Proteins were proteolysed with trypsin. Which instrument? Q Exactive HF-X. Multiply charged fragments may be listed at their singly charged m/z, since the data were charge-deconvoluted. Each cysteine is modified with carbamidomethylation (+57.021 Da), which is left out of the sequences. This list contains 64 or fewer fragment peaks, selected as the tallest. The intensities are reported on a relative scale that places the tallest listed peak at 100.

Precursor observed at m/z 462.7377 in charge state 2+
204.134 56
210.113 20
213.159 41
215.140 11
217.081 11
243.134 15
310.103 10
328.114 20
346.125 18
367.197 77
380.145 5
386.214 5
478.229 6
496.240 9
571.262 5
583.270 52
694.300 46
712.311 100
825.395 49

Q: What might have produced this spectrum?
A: VLESEYGK, 0.99

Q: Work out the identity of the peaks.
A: 204.134 is y2, 213.159 is b2, 215.140 is int LE-CO, 217.081 is int ES, 243.134 is int LE, 328.114 is int ESE-H2O, 346.125 is int ESE, 367.197 is y3, 380.145 is int SEY, 478.229 is y4-H2O, 496.240 is y4, 583.270 is y5, 694.300 is y6-H2O, 712.311 is y6, 825.395 is y7